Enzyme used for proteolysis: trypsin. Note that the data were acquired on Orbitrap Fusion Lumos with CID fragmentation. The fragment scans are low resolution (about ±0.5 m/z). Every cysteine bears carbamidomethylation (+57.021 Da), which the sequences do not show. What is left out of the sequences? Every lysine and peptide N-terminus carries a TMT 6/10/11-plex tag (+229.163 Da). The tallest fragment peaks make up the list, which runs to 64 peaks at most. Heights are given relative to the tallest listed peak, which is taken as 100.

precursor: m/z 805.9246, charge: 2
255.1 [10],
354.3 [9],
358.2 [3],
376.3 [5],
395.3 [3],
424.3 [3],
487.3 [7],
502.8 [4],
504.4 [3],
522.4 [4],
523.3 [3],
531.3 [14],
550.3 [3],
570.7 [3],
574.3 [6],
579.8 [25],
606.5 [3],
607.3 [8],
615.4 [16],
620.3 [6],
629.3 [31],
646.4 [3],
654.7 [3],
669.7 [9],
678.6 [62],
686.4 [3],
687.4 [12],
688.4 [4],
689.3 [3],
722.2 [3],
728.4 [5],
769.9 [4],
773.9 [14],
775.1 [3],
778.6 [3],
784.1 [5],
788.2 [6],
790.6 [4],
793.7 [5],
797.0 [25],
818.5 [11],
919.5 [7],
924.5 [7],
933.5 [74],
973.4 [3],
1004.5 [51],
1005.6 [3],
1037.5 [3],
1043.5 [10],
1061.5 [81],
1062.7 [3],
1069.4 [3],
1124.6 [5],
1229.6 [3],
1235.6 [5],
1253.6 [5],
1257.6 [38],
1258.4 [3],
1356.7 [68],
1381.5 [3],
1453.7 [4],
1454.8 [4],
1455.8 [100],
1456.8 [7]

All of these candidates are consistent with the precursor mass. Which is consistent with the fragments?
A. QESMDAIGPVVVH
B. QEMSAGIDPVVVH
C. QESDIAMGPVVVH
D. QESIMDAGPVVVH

Option D. b and y ions matched: 15 for A, 12 for B, 16 for C and 21 for D.

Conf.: 0.99
Fragment ions:
| m/z | ion |
|---|---|
| 255.1 | y2 |
| 354.3 | y3 |
| 358.2 | b1 |
| 487.3 | b2 |
| 550.3 | y5 |
| 574.3 | b3 |
| 607.3 | y6 |
| 678.6 | y7 |
| 687.4 | b4 |
| 688.4 | b4 13C |
| 790.6 | a5 |
| 797.0 | parent-H2O++ |
| 818.5 | b5 |
| 924.5 | y9 |
| 933.5 | b6 |
| 1004.5 | b7 |
| 1005.6 | b7 13C |
| 1037.5 | y10 |
| 1043.5 | b8-H2O |
| 1061.5 | b8 |
| 1062.7 | b8 13C |
| 1124.6 | y11 |
| 1235.6 | y12-H2O |
| 1253.6 | y12 |
| 1257.6 | b10 |
| 1356.7 | b11 |
| 1455.8 | b12 |
| 1456.8 | b12 13C |